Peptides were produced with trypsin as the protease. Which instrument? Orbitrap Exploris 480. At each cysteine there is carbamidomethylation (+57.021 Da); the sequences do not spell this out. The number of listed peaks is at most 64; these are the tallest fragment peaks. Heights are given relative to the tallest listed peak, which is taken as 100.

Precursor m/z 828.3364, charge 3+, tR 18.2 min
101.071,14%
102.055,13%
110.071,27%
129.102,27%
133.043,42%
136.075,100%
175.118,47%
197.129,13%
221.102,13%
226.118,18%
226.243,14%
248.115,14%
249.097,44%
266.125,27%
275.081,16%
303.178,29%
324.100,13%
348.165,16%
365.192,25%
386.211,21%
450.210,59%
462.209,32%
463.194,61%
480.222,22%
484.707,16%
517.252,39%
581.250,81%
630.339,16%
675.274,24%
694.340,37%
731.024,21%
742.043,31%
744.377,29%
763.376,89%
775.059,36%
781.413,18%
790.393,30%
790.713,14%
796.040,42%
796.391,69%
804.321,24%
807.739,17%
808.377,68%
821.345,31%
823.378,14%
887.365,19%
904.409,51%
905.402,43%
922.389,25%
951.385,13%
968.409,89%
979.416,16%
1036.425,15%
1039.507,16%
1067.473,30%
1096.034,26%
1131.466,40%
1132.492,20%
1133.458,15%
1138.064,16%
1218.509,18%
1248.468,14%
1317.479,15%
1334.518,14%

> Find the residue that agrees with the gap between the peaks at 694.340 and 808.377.
Observed 114.037, residue mass 114.043, matched to asparagine (N).

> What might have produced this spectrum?
QHVDPDETGGNDSYCNLMM(+15.99)QR
ID confidence: 95%
Not ruled out: nothing close

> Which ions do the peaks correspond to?
175.118,y1
303.178,y2
450.210,y3
581.250,y4
694.340,y5
808.377,y6
968.409,y7
484.707,y7²⁺
1131.466,y8
1218.509,y9
266.125,b2
365.192,b3
480.222,b4
821.345,b7
922.389,b8
979.416,b9
1036.425,b10
386.211,y3-CH4SO
517.252,y4-CH4SO
630.339,y5-CH4SO
744.377,y6-CH4SO
904.409,y7-CH4SO
951.385,y7-NH3
1067.473,y8-CH4SO
887.365,y15-H2O²⁺
248.115,b2-H2O
249.097,b2-NH3
348.165,b3-NH3
462.209,b4-H2O
463.194,b4-NH3
675.274,b6-NH3
804.321,b7-NH3
1133.458,b11-NH3
1248.468,b12-NH3
1334.518,b13-H2O
101.071,a1
275.081,int(CN)
324.100,int(YC)
102.055,immonium E
110.071,immonium H
133.043,immonium C(cam)
136.075,immonium Y

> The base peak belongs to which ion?
m/z 136.075 is identified as immonium Y, representing the immonium ion of tyrosine.

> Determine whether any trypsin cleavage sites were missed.
There are none.

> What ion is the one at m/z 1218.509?
m/z 1218.509 represents y9, namely the last 9 residues (SYCNLMMQR), charge 1+.